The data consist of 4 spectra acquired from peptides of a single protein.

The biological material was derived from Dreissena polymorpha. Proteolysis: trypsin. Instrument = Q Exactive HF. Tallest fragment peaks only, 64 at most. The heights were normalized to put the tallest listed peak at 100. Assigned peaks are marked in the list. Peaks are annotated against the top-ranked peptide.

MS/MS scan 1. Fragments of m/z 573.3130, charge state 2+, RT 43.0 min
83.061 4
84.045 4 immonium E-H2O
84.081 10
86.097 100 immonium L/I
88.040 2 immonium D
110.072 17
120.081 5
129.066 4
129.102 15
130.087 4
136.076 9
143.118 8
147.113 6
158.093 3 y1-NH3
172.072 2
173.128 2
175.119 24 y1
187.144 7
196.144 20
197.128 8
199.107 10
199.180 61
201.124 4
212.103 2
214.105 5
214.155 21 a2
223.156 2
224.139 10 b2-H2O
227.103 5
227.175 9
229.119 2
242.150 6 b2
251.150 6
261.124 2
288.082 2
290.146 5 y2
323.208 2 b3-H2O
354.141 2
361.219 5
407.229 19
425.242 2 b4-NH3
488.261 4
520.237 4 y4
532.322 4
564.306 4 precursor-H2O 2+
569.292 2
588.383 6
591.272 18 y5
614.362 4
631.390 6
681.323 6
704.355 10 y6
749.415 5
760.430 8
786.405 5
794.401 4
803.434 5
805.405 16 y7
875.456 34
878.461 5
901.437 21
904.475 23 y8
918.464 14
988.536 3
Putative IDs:
- QIVTIATEDR (confident)

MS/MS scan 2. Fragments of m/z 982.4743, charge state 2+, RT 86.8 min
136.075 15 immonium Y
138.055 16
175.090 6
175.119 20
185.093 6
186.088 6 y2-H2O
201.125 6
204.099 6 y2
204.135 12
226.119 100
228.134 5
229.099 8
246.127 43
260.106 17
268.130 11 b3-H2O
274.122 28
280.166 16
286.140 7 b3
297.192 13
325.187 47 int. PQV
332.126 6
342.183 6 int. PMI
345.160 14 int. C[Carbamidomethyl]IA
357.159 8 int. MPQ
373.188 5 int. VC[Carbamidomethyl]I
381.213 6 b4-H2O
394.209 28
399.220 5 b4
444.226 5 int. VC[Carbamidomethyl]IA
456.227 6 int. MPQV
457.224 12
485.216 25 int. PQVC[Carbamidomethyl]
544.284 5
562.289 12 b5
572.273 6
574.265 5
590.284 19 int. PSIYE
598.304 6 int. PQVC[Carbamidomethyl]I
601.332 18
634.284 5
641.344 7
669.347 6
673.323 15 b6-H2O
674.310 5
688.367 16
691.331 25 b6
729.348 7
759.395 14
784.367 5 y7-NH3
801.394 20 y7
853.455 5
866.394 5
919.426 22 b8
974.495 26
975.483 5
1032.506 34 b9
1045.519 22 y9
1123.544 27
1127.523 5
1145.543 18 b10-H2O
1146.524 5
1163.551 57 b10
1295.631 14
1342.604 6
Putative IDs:
- TPSIYEPMIMPQVC[Carbamidomethyl]IAN (confident)

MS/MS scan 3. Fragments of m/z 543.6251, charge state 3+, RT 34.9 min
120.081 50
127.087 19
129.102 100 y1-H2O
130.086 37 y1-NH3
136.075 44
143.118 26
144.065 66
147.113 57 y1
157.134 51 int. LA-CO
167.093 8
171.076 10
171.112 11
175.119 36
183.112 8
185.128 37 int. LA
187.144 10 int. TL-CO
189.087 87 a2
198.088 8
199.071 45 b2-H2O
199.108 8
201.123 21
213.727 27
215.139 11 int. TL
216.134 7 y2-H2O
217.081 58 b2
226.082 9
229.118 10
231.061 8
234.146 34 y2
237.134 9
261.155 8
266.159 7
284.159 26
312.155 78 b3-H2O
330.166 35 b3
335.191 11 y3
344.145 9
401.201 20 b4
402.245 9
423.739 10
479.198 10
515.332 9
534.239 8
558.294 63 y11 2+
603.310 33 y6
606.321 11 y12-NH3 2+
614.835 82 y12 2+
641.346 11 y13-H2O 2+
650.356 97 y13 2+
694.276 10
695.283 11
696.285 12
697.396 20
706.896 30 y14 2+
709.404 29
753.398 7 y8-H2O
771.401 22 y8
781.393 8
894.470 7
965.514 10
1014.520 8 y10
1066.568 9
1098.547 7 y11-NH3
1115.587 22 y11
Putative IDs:
- DTLAITSRPAPGNTSK (confident)

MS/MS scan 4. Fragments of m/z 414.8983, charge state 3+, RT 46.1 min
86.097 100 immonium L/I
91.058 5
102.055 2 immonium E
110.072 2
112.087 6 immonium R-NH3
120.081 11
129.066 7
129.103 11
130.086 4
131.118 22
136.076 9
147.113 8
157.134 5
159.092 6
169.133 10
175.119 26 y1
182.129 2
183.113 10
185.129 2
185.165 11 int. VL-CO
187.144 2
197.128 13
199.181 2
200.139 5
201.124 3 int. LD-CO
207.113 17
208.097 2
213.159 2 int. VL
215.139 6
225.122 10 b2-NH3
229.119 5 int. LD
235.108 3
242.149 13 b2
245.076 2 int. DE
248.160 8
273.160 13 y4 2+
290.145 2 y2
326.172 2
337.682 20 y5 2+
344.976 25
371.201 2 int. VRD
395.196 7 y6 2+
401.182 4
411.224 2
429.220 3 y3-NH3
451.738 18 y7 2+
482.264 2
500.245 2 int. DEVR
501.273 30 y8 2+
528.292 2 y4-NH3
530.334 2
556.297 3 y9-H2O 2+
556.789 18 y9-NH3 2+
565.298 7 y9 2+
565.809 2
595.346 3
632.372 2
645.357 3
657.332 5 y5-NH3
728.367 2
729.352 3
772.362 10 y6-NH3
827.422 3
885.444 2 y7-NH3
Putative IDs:
- LQVLDEVRDR (confident)

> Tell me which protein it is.
VWFD domain-containing protein (DPMN_083580, A0A9D3YA56).

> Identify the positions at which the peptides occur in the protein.
DTLAITSRPAPGNTSK (40-55), QIVTIATEDR (56-65), LQVLDEVRDR (266-275), TPSIYEPMIMPQVCIAN (276-292).

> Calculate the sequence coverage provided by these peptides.
Coverage 18% (53/292 residues).